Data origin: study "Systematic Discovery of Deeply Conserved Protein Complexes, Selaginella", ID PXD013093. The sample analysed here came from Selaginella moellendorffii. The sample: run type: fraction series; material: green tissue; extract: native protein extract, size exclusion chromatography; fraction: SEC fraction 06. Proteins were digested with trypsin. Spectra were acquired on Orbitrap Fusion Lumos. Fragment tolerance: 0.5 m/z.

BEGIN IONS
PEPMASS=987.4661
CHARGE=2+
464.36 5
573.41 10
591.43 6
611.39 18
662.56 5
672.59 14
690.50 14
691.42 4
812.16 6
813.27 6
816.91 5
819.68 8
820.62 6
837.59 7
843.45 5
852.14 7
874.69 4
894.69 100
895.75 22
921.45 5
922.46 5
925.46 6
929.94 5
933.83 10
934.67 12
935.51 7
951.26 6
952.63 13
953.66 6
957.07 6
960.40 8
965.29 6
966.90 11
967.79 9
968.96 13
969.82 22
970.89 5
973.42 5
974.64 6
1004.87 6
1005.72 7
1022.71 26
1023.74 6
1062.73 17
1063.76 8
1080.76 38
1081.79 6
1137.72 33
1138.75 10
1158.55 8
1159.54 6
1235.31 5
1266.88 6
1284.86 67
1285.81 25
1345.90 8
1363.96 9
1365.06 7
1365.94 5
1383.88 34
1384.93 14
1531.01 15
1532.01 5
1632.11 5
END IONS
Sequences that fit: {"N(deam)GVATFVFDQPSVFDSSR": 0.98}
PTMs: deamidation on N1 | Precursor error: +0.5 ppm | Bond coverage: 10 of 17 | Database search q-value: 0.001 | Neutral mass: 1972.918 Da
Fragment matches: 464.36 [y4] | 611.39 [y5] | 894.69 [y8] | 1022.71 [y9] | 1137.72 [y10] | 1284.86 [y11] | 1383.88 [y12] | 1531.01 [y13] | 1632.11 [y14] | 852.14 [y15++] | 591.43 [b6] | 690.50 [b7] | 837.59 [b8] | 952.63 [b9] | 1080.76 [b10] | 1363.96 [b13] | 1005.72 [y9-NH3] | 1266.88 [y11-H2O] | 573.41 [b6-H2O] | 672.59 [b7-H2O] | 819.68 [b8-H2O] | 934.67 [b9-H2O] | 1062.73 [b10-H2O] | 1345.90 [b13-H2O] | 662.56 [a7] | 691.42 [b7 isotope] | 895.75 [y8 isotope] | 953.66 [b9 isotope] | 1023.74 [y9 isotope] | 1081.79 [b10 isotope] | 1138.75 [y10 isotope] | 1285.81 [y11 isotope] | 1365.06 [b13 isotope] | 1384.93 [y12 isotope] | 1532.01 [y13 isotope]